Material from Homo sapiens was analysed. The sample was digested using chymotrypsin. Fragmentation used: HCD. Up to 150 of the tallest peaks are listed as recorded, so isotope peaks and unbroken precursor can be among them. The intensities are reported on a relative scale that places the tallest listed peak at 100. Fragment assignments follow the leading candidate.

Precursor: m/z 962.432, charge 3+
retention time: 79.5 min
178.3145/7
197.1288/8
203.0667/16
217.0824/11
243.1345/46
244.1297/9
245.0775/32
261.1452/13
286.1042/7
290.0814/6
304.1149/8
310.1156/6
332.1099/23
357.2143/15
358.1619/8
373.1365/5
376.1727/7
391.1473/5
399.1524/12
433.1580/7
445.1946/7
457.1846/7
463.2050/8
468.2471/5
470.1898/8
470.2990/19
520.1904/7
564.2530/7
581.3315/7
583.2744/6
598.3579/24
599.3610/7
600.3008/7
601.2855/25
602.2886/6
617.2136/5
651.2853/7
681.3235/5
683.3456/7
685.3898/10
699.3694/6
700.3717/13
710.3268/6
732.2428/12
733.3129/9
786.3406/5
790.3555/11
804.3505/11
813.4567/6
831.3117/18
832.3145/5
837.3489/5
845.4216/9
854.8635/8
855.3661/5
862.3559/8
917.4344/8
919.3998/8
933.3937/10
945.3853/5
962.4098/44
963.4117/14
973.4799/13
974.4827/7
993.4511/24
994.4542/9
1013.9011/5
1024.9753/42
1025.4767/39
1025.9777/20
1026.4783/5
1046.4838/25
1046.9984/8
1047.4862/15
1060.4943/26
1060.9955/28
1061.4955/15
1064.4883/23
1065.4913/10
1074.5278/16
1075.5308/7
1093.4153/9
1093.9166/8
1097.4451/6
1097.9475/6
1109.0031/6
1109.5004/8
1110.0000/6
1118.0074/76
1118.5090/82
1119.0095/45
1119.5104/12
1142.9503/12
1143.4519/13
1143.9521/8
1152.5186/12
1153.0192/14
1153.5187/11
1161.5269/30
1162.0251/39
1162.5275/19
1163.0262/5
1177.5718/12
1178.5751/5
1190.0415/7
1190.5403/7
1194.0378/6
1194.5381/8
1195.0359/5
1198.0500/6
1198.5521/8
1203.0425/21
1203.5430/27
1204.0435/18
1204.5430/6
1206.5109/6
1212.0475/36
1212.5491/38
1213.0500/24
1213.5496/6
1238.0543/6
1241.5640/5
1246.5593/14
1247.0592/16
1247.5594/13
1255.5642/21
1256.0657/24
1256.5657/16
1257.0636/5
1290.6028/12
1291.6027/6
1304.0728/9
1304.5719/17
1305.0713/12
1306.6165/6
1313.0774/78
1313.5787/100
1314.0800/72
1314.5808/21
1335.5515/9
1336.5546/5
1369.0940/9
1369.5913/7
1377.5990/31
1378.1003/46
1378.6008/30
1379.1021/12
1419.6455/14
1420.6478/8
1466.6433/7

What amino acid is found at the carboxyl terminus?
Leucine or isoleucine, symbol L/I.

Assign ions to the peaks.
y2+ +EL: 261.15
y3+ +D: 376.17
y4+ +S: 463.21
y5+ +T: 564.25
y6+ +S: 651.29
y8+ +AN[Deamidated]: 837.35
y9+ +R: 993.45
y10+ +A: 1064.49
y11+ +L: 1177.57
y12+ +E: 1306.62
y13+ +C[Carbamidomethyl]: 1466.64
b2+ +KD: 244.13
b3+ +I: 357.21
b4+ +L: 470.30
b5+ +Q: 598.36
b6+ +S: 685.39
b7+ +C[Carbamidomethyl]: 845.42
b8+ +Q: 973.48
b9+ +T: 1074.53
b11+ +SE: 1290.60
b12+ +E: 1419.65
b12++: 710.33
b14++ +C[Carbamidomethyl]E: 854.86
b17++ +LAR: 1024.98
b18++ +A: 1060.49
b19++ +N[Deamidated]: 1118.01
b20++ +S: 1161.53
b21++ +T: 1212.05
b22++ +S: 1255.56
b23++ +D: 1313.08
b24++ +E: 1377.60
y2-H2O+: 243.13
y3-H2O+: 358.16
y4-H2O+: 445.19
y10-H2O+: 1046.48
b5-NH3+: 581.33
b19-H2O++: 1109.00
b20-H2O++: 1152.52
b21-H2O++: 1203.04
b22-H2O++: 1246.56
b23-H2O++: 1304.07
b23-NH3++: 1304.57
b24-NH3++: 1369.09
int. N[Deamidated]S: 203.07
int. SE: 217.08
int. DE: 245.08
int. N[Deamidated]ST-H2O: 286.10
int. EC[Carbamidomethyl]: 290.08
int. N[Deamidated]ST: 304.11
int. SDE: 332.11
int. N[Deamidated]STS: 391.15
int. TSDE: 433.16
b5+ iso1: 599.36
b14++ iso1: 855.37
b8+ iso1: 974.48
y9+ iso1: 994.45
b17++ iso1: 1025.48
b17++ iso2: 1025.98
b17++ iso3: 1026.48
y10-H2O+ iso1: 1047.49
b18++ iso1: 1061.00
b18++ iso2: 1061.50
y10+ iso1: 1065.49
b9+ iso1: 1075.53
b19-H2O++ iso1: 1109.50
b19-H2O++ iso2: 1110.00
b19++ iso1: 1118.51
b19++ iso2: 1119.01
b19++ iso3: 1119.51
b20-H2O++ iso1: 1153.02
b20-H2O++ iso2: 1153.52
b20++ iso1: 1162.03
b20++ iso2: 1162.53
b20++ iso3: 1163.03
y11+ iso1: 1178.58
b21-H2O++ iso1: 1203.54
b21-H2O++ iso2: 1204.04
b21-H2O++ iso3: 1204.54
b21++ iso1: 1212.55
b21++ iso2: 1213.05
b21++ iso3: 1213.55
b22-H2O++ iso1: 1247.06
b22-H2O++ iso2: 1247.56
b22++ iso1: 1256.07
b22++ iso2: 1256.57
b22++ iso3: 1257.06
b11+ iso1: 1291.60
b23-NH3++ iso1: 1305.07
b23++ iso1: 1313.58
b23++ iso2: 1314.08
b23++ iso3: 1314.58
b24-NH3++ iso1: 1369.59
b24++ iso1: 1378.10
b24++ iso2: 1378.60
b24++ iso3: 1379.10
b12+ iso1: 1420.65

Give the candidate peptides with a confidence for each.
KDILQSC[Carbamidomethyl]QTSEEC[Carbamidomethyl]ELARAN[Deamidated]STSDEL
Estimated probability: 98%

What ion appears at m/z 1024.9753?
m/z 1024.9753 is assigned as b17++, that is, the first 17 residues (KDILQSCQTSEECELAR), charge 2+.

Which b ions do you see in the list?
b2, b3, b4, b5, b6, b7, b8, b9, b11, b12, b14, b17, b18, b19, b20, b21, b22, b23 and b24.